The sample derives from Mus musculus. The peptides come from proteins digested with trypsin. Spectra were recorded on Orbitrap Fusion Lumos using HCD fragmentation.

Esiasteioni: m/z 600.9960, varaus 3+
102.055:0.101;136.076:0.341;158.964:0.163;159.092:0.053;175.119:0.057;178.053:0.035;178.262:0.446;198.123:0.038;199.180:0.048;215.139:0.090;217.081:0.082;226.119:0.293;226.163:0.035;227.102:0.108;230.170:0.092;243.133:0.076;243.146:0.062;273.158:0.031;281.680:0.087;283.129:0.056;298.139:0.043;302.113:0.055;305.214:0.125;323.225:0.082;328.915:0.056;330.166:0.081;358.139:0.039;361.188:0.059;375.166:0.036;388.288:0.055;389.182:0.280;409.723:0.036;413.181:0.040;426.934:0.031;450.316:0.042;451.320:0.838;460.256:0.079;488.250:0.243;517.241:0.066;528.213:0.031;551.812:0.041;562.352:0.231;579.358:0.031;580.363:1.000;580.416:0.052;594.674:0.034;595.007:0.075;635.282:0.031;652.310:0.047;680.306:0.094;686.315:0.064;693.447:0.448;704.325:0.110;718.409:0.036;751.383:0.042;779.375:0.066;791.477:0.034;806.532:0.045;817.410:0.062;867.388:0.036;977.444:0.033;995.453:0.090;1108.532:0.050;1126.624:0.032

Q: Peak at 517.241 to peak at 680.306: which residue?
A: Observed 163.065, residue mass 163.063, matched to tyrosine (Y).

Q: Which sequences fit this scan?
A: AGYPQYVSEILEK[+304.2071] [98%]

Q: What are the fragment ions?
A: y2 at 580.363, y1 at 451.320, y3 at 693.447, Y immonium at 136.076, internal PQ at 226.119, b4 at 389.182, internal PQYV at 488.250, y2-18 at 562.352, cleaved tag at 305.214, internal PQYVSE at 704.325, E immonium at 102.055, b6 at 680.306, b9 at 995.453, internal EI-28 at 215.139, y2-18^2 at 281.680, internal SE at 217.081, internal SEI at 330.166, internal EI at 243.133, b5 at 517.241, b7 at 779.375, a4 at 361.188, b10 at 1108.532, a6 at 652.310, y4 at 806.532, a7 at 751.383, internal PQ-28 at 198.123, y1^2 at 226.163, b9-18 at 977.444

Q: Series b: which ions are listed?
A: b4, b5, b6, b7, b9 and b10.

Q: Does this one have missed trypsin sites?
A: It has none.